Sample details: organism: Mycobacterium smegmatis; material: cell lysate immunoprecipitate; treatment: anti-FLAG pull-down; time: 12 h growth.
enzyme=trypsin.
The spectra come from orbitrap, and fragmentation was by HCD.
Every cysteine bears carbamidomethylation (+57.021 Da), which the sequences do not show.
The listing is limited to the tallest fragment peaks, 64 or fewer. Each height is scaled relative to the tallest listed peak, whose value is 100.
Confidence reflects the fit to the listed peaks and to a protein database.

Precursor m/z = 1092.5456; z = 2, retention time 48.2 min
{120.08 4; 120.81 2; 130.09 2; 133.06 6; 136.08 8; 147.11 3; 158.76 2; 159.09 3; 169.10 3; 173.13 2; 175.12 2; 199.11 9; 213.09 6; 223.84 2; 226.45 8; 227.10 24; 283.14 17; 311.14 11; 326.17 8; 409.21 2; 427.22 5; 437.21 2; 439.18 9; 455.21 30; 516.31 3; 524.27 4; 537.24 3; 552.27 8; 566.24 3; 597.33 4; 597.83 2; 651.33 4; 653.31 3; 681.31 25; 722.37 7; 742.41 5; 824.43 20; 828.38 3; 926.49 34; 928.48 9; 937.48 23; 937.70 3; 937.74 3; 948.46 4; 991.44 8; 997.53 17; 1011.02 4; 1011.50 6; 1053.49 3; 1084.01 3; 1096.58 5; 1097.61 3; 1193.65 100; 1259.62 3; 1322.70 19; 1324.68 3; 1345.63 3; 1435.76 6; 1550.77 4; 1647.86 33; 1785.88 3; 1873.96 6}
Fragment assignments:
* 120.08 = immonium F
* 136.08 = immonium Y
* 169.10 = int. AP
* 175.12 = y1
* 199.11 = int. PE-CO
* 213.09 = int. PD
* 227.10 = int. PE
* 283.14 = a2
* 311.14 = b2
* 326.17 = int. PDL
* 427.22 = int. SPEL
* 439.18 = int. PEPD
* 455.21 = int. EPDL
* 516.31 = y4
* 524.27 = int. PSPEL
* 537.24 = b4
* 552.27 = int. PEPDL
* 597.33 = y11 2+
* 651.33 = int. PDLEPV
* 681.31 = int. PEPDLE
* 742.41 = y6
* 824.43 = y15 2+
* 926.49 = y8
* 928.48 = y17-H2O 2+
* 937.48 = y17 2+
* 991.44 = b8
* 997.53 = y9
* 1011.02 = y18 2+
* 1096.58 = y10
* 1193.65 = y11
* 1322.70 = y12
* 1435.76 = y13
* 1647.86 = y15
* 1873.96 = y17
Best hit: YFPEPDLEPVAPSPELVER
Chance of being right: 99%
PTMs: none; Error: -0.9 ppm; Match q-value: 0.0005; Precursor neutral mass: 2183.077 Da; Residues the ladder does not order: P3-E4, P5-D6, P12-S13, P14-E15, L16-E18